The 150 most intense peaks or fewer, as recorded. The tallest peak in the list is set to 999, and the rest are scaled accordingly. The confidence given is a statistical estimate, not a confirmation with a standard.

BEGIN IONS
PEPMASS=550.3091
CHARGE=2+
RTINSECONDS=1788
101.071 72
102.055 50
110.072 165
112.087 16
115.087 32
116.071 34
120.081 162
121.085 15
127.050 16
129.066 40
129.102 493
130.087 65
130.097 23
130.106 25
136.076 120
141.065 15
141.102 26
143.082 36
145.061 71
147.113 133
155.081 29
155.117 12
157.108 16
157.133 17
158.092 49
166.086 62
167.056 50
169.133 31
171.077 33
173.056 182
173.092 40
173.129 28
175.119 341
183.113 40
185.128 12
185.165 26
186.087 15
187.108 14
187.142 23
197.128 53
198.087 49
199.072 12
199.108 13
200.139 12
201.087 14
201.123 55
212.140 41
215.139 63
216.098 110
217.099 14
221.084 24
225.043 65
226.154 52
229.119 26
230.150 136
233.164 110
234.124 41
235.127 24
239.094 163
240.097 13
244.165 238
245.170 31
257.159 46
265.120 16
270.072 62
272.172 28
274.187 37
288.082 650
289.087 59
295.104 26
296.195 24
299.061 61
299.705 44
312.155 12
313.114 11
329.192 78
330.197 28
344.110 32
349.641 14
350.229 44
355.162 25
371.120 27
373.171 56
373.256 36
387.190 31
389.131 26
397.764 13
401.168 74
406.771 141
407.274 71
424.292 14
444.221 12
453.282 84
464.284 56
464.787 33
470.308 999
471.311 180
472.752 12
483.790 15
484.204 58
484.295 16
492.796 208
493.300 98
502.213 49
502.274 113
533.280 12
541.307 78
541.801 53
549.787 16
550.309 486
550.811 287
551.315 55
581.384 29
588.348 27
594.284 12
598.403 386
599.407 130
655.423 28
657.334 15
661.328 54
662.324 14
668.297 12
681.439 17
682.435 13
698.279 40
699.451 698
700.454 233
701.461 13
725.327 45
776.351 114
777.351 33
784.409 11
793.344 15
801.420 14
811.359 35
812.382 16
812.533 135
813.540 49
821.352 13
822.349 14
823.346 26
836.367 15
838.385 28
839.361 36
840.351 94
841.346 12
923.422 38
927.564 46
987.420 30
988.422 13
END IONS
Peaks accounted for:
| m/z | ion |
|---|---|
| 112.09 | R-NH3 immonium |
| 145.06 | a2 |
| 157.11 | y1-H2O |
| 158.09 | y1-NH3 |
| 169.13 | internal PV-CO |
| 173.06 | b2 |
| 175.12 | y1 |
| 187.14 | internal LT-CO |
| 197.13 | internal PV |
| 201.12 | internal DL-CO |
| 212.14 | internal TK-H2O |
| 215.14 | internal LT |
| 226.15 | internal KP |
| 229.12 | internal DL |
| 230.15 | internal TK |
| 257.16 | y2-NH3 |
| 270.07 | b3-H2O |
| 274.19 | y2 |
| 288.08 | b3 |
| 289.09 | b3 13C |
| 296.20 | internal PVV |
| 299.71 | y5^2 |
| 350.23 | y6^2 |
| 373.17 | a4 |
| 373.26 | y3 |
| 387.19 | internal GDLT |
| 397.76 | y7-H2O^2 |
| 401.17 | b4 |
| 406.77 | y7^2 |
| 407.27 | y7^2 13C |
| 424.29 | internal KPVV |
| 453.28 | y4-NH3 |
| 464.28 | y8^2 |
| 464.79 | y8^2 13C |
| 470.31 | y4 |
| 471.31 | y4 13C |
| 483.79 | y9-H2O^2 |
| 484.20 | b5-H2O |
| 484.30 | y9-H2O^2 13C |
| 492.80 | y9^2 |
| 493.30 | y9^2 13C |
| 502.21 | b5 |
| 541.31 | p-H2O^2 |
| 550.31 | p^2 |
| 550.81 | p^2 13C |
| 551.32 | p^2 13C2 |
| 598.40 | y5 |
| 599.41 | y5 13C |
| 681.44 | y6-H2O |
| 699.45 | y6 |
| 700.45 | y6 13C |
| 701.46 | y6 13C2 |
| 812.53 | y7 |
| 813.54 | y7 13C |
| 927.56 | y8 |
Top hit: DGDLTKPVVR, 99%
Error: +0.3 ppm
Matched intensity: 62%
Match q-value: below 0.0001
Taxon: Drosophila melanogaster
Precursor neutral mass: 1098.604 Da

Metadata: Organism of origin: Drosophila melanogaster. Cleavage enzyme: trypsin. Mass spectrometer Q Exactive, fragmentation HCD.